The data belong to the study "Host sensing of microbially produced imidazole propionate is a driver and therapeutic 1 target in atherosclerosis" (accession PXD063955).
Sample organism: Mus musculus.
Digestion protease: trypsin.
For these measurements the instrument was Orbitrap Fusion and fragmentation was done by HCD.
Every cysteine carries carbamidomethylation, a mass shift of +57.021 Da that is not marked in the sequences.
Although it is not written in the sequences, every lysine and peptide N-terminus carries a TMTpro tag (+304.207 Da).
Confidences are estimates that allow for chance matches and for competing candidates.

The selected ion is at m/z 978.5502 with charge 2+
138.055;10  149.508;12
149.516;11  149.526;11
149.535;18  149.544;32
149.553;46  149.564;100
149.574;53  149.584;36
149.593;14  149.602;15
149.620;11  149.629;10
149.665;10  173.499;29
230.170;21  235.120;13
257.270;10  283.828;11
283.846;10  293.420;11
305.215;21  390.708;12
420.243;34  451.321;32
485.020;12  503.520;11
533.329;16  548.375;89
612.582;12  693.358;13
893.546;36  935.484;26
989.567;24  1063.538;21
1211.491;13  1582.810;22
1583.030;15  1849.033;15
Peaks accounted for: 451.321 is y1 +K; 548.375 is y2 +P; 893.546 is y5 +PTF; 420.243 is b1 +D; 533.329 is b2 +I; 693.358 is b3 +C; 935.484 is b5 +IE; 1063.538 is b6 +Q; 305.215 is whole tag
Peptide call: DICIEQPTFPK
Chance of being right: 90%
Alternatives: n/a
PTMs: only the fixed ones
Molecular formula: C76[13C]14H144N16[15N]4O25S
Monoisotopic mass: 1955.0683 Da
Matched intensity: 31%
Backbone bonds with an ion: 7 of 10
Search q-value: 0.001
Protein match: Nipped-B-like protein (Nipbl, Q6KCD5)
Residues: 1868-1878
Protein's organism: Mus musculus